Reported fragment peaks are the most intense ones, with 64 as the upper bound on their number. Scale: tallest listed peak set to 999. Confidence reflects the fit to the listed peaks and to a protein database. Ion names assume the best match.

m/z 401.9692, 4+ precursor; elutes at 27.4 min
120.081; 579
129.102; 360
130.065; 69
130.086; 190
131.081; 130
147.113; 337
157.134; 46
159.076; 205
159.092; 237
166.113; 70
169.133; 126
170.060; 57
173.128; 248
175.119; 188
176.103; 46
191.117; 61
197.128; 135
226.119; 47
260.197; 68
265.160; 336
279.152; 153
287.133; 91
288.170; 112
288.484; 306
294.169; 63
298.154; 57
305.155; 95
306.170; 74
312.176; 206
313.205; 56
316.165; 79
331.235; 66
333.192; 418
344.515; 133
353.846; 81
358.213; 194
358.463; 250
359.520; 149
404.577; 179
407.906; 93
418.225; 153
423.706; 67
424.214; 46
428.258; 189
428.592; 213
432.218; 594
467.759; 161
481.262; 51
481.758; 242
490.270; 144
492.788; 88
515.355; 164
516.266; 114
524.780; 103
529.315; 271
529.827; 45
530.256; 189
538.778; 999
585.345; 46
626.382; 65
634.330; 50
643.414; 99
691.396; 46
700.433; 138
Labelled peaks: 538.778 -> b8^2+, 432.218 -> b6^2+, 120.081 -> Imm-F, 333.192 -> y2, 129.102 -> y1-18, 147.113 -> y1, 265.160 -> y4^2+, 288.484 -> b6^3+, 529.315 -> y4, 481.758 -> b7^2+, 159.092 -> Imm-W, 130.086 -> y1-17, 359.520 -> b8^3+, 197.128 -> internal PV, 169.133 -> internal PV-28, 316.165 -> y2-17, 423.706 -> b6-17^2+, 294.169 -> b2
Top candidate: HRHRFEVNPVWK
Confidence: very high
PTMs: none | Chemical formula: C74H109N25O16 | Matched intensity: 51% | Backbone bonds with an ion: 6 of 11 | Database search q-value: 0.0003 | Organism: Homo sapiens | Neutral mass: 1603.848 Da

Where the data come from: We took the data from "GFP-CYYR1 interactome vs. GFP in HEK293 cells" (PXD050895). Derived from Homo sapiens. Recorded for this sample: strain: HEK293; material: cell lysate; extract: GFP-Trap affinity pull-down. Digestion of the proteins employed trypsin. Instrument: Q Exactive HF-X (fragmentation by HCD).